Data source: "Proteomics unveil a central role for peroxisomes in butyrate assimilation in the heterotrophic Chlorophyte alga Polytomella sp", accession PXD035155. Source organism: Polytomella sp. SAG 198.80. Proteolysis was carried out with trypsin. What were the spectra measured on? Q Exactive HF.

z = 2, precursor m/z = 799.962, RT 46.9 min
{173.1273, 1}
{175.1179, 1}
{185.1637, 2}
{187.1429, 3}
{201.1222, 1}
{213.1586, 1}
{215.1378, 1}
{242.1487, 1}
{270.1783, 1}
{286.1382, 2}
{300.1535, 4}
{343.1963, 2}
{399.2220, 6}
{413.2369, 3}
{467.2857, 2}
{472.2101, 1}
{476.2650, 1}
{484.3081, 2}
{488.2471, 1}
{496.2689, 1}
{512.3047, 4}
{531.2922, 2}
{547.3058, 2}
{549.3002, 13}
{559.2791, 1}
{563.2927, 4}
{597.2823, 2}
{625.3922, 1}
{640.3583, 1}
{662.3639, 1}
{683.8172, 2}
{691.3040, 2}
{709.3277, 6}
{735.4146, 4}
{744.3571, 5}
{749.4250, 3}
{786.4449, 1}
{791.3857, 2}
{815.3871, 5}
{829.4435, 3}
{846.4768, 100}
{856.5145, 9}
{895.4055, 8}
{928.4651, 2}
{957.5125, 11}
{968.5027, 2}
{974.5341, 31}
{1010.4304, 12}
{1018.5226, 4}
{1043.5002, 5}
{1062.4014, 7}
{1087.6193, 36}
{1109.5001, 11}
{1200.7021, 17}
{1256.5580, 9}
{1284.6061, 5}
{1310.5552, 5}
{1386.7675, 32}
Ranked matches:
1. IVGELLQPGGYLALR, probability 0.99
Neutral mass: 1597.909 Da
Order taken from the database: I1-V2, G9-L14
Marked peaks: 846.4768 y8, 1087.6193 y10, 1386.7675 y13, 974.5341 y9, 1200.7021 y11, 957.5125 y9-NH3, 399.2220 b4, 300.1535 int(GEL), 512.3047 b5, 829.4435 y8-NH3, 413.2369 int(GELL), 749.4250 y7, 185.1637 a2, 286.1382 int(VGE), 484.3081 a5, 175.1179 y1, 242.1487 int(LQ), 213.1586 b2, 270.1783 b3, 488.2471 int(PGGYL), 625.3922 b6